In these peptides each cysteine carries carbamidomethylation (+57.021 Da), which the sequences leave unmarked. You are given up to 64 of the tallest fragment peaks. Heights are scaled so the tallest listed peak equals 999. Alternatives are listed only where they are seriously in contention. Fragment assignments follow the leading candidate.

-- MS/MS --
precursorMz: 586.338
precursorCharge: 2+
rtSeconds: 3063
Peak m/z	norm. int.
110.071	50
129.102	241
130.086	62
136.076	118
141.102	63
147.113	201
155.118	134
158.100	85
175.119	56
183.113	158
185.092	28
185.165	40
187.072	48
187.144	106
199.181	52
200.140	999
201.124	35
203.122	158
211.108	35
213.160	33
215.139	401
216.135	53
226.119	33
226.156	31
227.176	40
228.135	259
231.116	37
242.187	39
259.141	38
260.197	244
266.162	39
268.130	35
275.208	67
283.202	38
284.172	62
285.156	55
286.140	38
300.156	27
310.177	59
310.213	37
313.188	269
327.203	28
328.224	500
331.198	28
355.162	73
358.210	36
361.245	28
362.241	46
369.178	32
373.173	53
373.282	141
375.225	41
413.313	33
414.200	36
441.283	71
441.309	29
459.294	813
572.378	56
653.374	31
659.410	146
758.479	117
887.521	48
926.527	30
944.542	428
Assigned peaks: 147.113 = y1 +K; 275.208 = y2 +K; 362.241 = y3 +S; 459.294 = y4 +P; 572.378 = y5 +I; 659.410 = y6 +S; 758.479 = y7 +V; 887.521 = y8 +E; 944.542 = y9 +G; 228.135 = b2 +NI; 285.156 = b3 +G; 414.200 = b4 +E; 129.102 = y1-H2O; 130.086 = y1-NH3; 441.283 = y4-H2O; 926.527 = y9-H2O; 211.108 = b2-NH3; 268.130 = b3-NH3; 200.140 = a2; 183.113 = int(SI-H2O); 185.092 = int(PS); 187.072 = int(GE); 201.124 = int(SI); 216.135 = int(SK); 286.140 = int(GEV); 300.156 = int(IGE); 313.188 = int(PSK); 373.173 = int(GEVS)
Peptide: NIGEVSIPSKK [0.99]
Mods: none
Chemical formula: C51H90N14O17
Calculated monoisotopic mass: 1170.6608 Da
Cleavages seen: 9 of 10
Protein match: MORN repeat protein (HMPREF0397_0588, D5RBK3)
Taxon: Fusobacterium nucleatum
Residues whose order the peaks leave open: N1-I2

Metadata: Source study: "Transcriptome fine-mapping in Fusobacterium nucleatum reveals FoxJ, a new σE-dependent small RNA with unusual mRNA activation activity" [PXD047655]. Sample organism: Fusobacterium nucleatum subsp. nucleatum ATCC 23726. The sample: strain: ATCC 23726; material: cells; genome: NZ_CP028109.1. The proteins underwent trypsin digestion. The mass spectrometer used was Orbitrap Fusion, with HCD as the fragmentation method.